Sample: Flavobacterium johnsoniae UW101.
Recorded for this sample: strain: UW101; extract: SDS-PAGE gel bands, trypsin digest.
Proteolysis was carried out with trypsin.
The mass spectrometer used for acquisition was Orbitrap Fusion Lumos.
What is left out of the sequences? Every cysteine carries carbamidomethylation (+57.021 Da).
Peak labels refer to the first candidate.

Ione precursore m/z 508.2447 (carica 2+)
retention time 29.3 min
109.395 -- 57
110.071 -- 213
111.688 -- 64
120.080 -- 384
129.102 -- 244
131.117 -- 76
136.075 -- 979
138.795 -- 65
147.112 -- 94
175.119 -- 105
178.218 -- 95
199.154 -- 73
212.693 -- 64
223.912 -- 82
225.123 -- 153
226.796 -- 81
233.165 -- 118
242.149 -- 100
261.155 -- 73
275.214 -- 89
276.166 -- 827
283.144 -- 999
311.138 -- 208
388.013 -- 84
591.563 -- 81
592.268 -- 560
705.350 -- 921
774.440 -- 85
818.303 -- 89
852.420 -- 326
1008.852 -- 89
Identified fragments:
- y1+ +R, 175.119
- y2+ +T, 276.166
- y5+ +NSD, 592.268
- y6+ +L, 705.350
- y7+ +F, 852.420
- b2+ +YF, 311.138
- a2+, 283.144
- imm. F, 120.080
- imm. Y, 136.075
Peptide: YFLNSDTR
How sure: secure, 99%
PTMs: none; Calculated monoisotopic mass: 1014.4771 Da; Error: -2.2 ppm; Backbone bonds with an ion: 5 of 7; Precursor neutral mass: 1014.475 Da; Order taken from the database: N4-D6